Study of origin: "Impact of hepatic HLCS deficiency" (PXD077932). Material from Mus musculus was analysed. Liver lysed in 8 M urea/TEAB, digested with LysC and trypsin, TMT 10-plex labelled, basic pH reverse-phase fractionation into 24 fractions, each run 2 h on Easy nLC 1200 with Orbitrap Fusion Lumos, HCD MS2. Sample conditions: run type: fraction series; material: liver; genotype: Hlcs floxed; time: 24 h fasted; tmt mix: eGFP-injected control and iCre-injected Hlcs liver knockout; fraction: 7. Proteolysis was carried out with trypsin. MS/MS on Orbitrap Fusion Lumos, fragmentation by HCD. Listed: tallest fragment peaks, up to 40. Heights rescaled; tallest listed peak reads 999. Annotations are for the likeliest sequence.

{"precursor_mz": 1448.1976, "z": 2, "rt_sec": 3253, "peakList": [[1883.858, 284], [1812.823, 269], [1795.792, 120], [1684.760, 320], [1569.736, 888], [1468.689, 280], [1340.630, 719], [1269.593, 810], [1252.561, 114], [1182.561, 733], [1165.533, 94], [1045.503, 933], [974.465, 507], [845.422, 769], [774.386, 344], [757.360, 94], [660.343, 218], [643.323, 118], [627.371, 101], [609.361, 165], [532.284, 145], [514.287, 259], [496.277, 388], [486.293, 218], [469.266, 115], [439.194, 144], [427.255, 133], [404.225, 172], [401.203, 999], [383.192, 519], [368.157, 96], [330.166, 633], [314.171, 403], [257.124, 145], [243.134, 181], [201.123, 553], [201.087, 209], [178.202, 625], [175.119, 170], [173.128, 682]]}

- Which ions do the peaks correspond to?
  a2: 173.128
y1: 175.119
EA internal: 201.087
b2: 201.123
IE internal: 243.134
QQ internal: 257.124
IEA internal: 314.171
b3: 330.166
b4-H2O: 383.192
b4: 401.203
y3: 404.225
IEAL internal: 427.255
a5: 486.293
b5-H2O: 496.277
b5: 514.287
y4: 532.284
b6-H2O: 609.361
b6: 627.371
y5: 660.343
y6-NH3: 757.360
y6: 774.386
y7: 845.422
y8: 974.465
y9: 1045.503
y10-NH3: 1165.533
y10: 1182.561
y11-NH3: 1252.561
y11: 1269.593
y12: 1340.630
y13: 1468.689
y14: 1569.736
y15: 1684.760
y16-NH3: 1795.792
y16: 1812.823
y17: 1883.858

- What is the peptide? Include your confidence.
  SIEALLEAGQAQDTQASHAEANQQQTR (confident)

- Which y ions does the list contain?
  y1, y3, y4, y5, y6, y7, y8, y9, y10, y11, y12, y13, y14, y15, y16 and y17.

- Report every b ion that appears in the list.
  b2, b3, b4, b5 and b6.